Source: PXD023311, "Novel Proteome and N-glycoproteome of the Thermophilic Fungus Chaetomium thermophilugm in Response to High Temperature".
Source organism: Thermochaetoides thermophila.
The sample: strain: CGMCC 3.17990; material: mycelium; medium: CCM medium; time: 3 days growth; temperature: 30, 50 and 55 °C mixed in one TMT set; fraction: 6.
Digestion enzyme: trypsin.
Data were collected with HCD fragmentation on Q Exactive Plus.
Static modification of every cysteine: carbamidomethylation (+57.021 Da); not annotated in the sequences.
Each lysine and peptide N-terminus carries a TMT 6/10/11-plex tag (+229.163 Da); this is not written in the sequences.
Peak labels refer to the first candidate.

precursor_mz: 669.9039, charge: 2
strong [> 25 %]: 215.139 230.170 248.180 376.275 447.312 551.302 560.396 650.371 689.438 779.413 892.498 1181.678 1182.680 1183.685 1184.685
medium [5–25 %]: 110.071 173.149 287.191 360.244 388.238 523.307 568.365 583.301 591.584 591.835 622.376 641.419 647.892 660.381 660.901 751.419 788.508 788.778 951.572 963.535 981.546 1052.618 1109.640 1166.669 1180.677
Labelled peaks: [(376.275, "y1 +K"), (447.312, "y2 +A"), (560.396, "y3 +L"), (689.438, "y4 +E"), (788.508, "y5 +V"), (951.572, "y6 +Y"), (1052.618, "y7 +T"), (287.191, "b1 +G"), (388.238, "b2 +T"), (551.302, "b3 +Y"), (650.371, "b4 +V"), (779.413, "b5 +E"), (892.498, "b6 +L"), (963.535, "b7 +A"), (360.244, "a2"), (523.307, "a3"), (622.376, "a4"), (751.419, "a5"), (660.901, "p-H2O(2+)"), (230.170, "cleaved tag")]
ID: GTYVELAK (almost certain)
Chemical formula: C56[13C]8H105N11[15N]2O17
Mass error: -2.1 ppm
Intensity explained: 56%
Bonds covered: 7 of 7
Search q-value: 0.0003
Protein: Band 7 domain-containing protein (CTHT_0019930, G0S372)
Precursor neutral mass: 1337.793 Da
Order not shown by the fragments: none